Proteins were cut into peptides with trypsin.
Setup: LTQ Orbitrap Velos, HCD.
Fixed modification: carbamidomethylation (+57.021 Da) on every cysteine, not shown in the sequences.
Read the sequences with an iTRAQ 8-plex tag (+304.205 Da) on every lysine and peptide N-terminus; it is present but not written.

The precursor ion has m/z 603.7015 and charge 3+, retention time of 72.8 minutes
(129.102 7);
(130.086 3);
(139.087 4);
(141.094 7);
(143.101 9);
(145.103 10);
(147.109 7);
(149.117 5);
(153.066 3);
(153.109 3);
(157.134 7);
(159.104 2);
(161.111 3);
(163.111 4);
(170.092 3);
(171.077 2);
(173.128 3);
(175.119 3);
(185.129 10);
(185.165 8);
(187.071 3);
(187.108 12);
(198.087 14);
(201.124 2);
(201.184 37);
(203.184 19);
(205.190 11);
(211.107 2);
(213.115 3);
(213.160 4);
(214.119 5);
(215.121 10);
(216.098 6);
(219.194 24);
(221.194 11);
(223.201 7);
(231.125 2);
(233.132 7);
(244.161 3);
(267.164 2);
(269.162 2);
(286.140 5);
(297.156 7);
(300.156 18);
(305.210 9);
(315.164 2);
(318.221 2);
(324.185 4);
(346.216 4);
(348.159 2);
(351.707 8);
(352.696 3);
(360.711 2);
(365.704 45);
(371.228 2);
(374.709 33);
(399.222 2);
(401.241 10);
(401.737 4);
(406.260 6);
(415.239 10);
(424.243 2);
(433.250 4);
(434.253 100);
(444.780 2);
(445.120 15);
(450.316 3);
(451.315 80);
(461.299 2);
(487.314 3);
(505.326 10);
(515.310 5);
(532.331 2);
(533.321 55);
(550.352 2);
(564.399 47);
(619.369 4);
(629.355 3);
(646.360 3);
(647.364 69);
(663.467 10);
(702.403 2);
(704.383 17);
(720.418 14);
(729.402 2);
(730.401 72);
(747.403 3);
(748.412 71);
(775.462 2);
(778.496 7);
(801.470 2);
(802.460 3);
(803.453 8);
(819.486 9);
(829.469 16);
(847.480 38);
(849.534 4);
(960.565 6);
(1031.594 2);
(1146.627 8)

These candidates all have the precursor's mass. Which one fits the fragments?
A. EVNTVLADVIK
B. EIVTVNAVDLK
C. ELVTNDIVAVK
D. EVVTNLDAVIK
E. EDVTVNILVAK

Which one? A, EVNTVLADVIK. Matched b and y fragment ions: 13 for A, 7 for B, 2 for C, 9 for D and 2 for E.

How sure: very high, 99%
Peak assignments: 157.134 is int(LA-CO), 173.128 is int(TV-CO), 185.129 is int(LA), 185.165 is int(VL-CO), 187.071 is int(AD), 198.087 is int(NT-H2O), 201.124 is int(TV), 213.160 is int(VL), 214.119 is int(VN), 216.098 is int(NT), 286.140 is int(ADV), 297.156 is int(VNT-H2O), 300.156 is int(LAD), 305.210 is cleaved tag, 315.164 is int(VNT), 399.222 is int(VLAD), 406.260 is a1, 434.253 is b1, 451.315 is y1, 505.326 is a2, 515.310 is b2-H2O, 533.321 is b2, 564.399 is y2, 619.369 is a3, 629.355 is b3-H2O, 647.364 is b3, 663.467 is y3, 720.418 is a4, 730.401 is b4-H2O, 748.412 is b4, 778.496 is y4, 819.486 is a5, 829.469 is b5-H2O, 847.480 is b5, 849.534 is y5, 960.565 is b6, 1031.594 is b7, 1146.627 is b8